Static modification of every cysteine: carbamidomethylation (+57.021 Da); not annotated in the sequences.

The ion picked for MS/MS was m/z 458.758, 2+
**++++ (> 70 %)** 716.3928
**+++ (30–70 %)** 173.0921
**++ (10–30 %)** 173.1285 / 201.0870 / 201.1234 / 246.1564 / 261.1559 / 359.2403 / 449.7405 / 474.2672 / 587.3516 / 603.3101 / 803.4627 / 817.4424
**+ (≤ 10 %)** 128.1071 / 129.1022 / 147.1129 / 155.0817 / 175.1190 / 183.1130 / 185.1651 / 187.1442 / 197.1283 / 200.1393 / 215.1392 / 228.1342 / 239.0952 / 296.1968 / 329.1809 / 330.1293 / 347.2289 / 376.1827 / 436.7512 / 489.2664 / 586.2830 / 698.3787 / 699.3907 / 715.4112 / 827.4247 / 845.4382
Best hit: VTLNIDNK (near certain, 99%)
Mods: none | Chemical formula: C39H69N11O14 | Backbone bonds with an ion: 7 of 7 | From protein: [Fe] hydrogenase, large subunit HymC (hymC, A0A916NU51) | Species: Dehalococcoides mccartyi
Fragment ions: y1-H2O+ at 129.1022, y1+ at 147.1129, a2+ at 173.1285, b2-H2O+ at 183.1130, internal TL-CO at 187.1442, internal TL-H2O at 197.1283, internal LN-CO at 200.1393, b2+ at 201.1234, internal TL at 215.1392, internal LN at 228.1342, y2+ at 261.1559, b3-H2O+ at 296.1968, internal TLN at 329.1809, y3+ at 376.1827, y4+ at 489.2664, y5-NH3+ at 586.2830, y5+ at 603.3101, y6-H2O+ at 698.3787, y6+ at 716.3928, y7+ at 817.4424
Likely also present: AEEIDIAR, 2+, precursor 458.74. Ions: y1+ at 175.1190, b2+ at 201.0870, y2+ at 246.1564, b3+ at 330.1293, y3+ at 359.2403, y4+ at 474.2672, y5+ at 587.3516, y7+ at 845.4382

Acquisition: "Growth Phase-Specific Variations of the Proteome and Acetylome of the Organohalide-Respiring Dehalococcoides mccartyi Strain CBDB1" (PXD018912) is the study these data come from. Biological source: Dehalococcoides mccartyi CBDB1. Sample details: strain: CBDB1; material: cells; medium: carbonate-buffered synthetic medium with acetate, hydrogen and 1,2,3-trichlorobenzene. The proteins underwent trypsin digestion.